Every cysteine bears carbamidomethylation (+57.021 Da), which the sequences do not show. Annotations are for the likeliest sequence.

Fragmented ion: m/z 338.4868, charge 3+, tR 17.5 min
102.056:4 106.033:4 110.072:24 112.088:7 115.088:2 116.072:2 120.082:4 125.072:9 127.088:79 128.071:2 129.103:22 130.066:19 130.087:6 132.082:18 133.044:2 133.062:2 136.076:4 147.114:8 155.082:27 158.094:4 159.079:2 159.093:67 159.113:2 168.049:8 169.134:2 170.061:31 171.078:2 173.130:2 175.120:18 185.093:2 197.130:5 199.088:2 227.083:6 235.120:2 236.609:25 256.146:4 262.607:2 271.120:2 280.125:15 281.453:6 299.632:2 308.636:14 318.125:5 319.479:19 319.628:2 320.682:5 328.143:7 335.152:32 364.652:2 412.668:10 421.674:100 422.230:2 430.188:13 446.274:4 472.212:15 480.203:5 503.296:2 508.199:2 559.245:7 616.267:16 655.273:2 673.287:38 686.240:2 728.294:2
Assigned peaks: y7-NH3++ at 421.674, a2+ at 127.088, Imm-W at 159.093, y6+ at 673.287, y2+ at 335.152, b2+ at 155.082, y3++ at 236.609, Imm-H at 110.072, y8+++ at 319.479, y1+ at 175.120, y5+ at 616.267, y4++ at 280.125, y3+ at 472.212, y5++ at 308.636, y7++ at 430.188, y6-H2O++ at 328.143, y4+ at 559.245, Imm-R-NH3 at 112.088, y2-NH3+ at 318.125, y1-NH3+ at 158.094, y6-H2O+ at 655.273, Imm-C(cam) at 133.044, y4-H2O++ at 271.120, y5-H2O++ at 299.632
Leading candidate: GPWGGSHCR, 0.99
Molecular formula: C42H60N16O12S | Monoisotopic mass: 1012.4297 Da | Precursor mass error: +8.7 ppm | Intensity explained: 71% | Cleavages seen: 8 of 8 | Organism: Homo sapiens | Precursor neutral mass: 1012.439 Da | Order not fixed by the main ion series: none

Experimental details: The sample was taken from Homo sapiens. Sample conditions: method: Q Exactive, LC-MS/MS. Proteolysis: trypsin. Fragmentation technique: HCD.